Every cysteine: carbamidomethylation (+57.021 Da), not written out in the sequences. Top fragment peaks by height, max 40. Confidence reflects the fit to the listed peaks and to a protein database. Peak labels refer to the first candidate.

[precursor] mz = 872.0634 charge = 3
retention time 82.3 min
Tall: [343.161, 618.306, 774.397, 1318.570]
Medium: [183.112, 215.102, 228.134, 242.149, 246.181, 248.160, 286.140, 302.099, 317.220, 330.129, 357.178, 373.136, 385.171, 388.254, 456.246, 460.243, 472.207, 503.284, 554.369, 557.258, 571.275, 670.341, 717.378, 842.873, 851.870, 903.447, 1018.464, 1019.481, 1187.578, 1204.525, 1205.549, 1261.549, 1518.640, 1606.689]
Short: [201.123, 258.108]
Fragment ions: 246.181 y2 | 317.220 y3 | 388.254 y4 | 503.284 y5 | 618.306 y6 | 717.378 y7 | 774.397 y8 | 903.447 y9 | 1018.464 y10 | 1204.525 y12 | 1261.549 y13 | 1318.570 y14 | 1518.640 y16 | 851.870 y18++ | 228.134 b3 | 343.161 b4 | 557.258 b6 | 670.341 b7 | 842.873 y18-H2O++ | 215.102 int VD | 242.149 int IGA | 258.108 int AEG | 286.140 int AVD | 302.099 int GED | 330.129 int DVD | 357.178 int DIGA | 373.136 int DDAA | 385.171 int PSAE
Leading candidate: GAVDVDIGANPSAEGGGEDEGVDDAAVK, probability 99%
Monoisotopic mass: 2613.1678 Da
Explained intensity: 78%
Cleavages seen: 18 of 27
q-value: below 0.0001

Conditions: Organism: Glycine max. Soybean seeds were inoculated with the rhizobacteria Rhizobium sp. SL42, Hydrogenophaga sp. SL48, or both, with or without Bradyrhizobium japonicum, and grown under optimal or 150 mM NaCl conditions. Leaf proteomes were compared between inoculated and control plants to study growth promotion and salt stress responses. Proteolytic enzyme: trypsin. The peptides were measured on Q Exactive HF.